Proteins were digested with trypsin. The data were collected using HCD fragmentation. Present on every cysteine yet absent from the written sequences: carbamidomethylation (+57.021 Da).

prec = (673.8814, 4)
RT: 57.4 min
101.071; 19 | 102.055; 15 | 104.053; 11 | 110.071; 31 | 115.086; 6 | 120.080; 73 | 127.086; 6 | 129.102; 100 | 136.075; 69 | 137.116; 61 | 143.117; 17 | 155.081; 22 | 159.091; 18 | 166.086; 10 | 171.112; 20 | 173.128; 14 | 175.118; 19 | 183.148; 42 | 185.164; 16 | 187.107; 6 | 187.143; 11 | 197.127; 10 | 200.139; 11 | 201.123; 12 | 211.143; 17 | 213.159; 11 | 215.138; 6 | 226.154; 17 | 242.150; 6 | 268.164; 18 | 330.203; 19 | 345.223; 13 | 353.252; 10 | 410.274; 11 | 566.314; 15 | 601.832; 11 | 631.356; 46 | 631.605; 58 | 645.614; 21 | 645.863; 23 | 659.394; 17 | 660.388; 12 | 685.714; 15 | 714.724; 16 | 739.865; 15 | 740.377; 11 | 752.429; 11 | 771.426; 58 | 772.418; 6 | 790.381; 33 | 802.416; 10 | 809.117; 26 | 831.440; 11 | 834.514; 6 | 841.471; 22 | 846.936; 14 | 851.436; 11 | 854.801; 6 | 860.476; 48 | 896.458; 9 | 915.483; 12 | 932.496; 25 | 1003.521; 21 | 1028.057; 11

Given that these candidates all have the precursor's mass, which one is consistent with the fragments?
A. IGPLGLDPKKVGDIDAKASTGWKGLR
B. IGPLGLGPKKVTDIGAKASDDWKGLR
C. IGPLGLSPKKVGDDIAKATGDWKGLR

Option C. b and y ion matches: 13 for A, 12 for B and 20 for C.

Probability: 0.99
Peak assignments:
- a2+, 143.12
- Imm-W, 159.09
- b2+, 171.11
- y1+, 175.12
- b3+, 268.16
- y5++, 330.20
- y3+, 345.22
- y10++, 566.31
- y11++, 601.83
- y24++++, 631.36
- y24++++ M+1, 631.61
- y25++++, 645.61
- y25++++ M+1, 645.86
- y5+, 659.39
- y19+++, 685.71
- y20+++, 714.72
- y22+++, 771.43
- y23+++, 809.12
- y7+, 831.44
- y24+++, 841.47
- y16++, 851.44
- y25+++, 860.48
- y17++, 915.48
- y8+, 932.50
- y9+, 1003.52
- y19++, 1028.06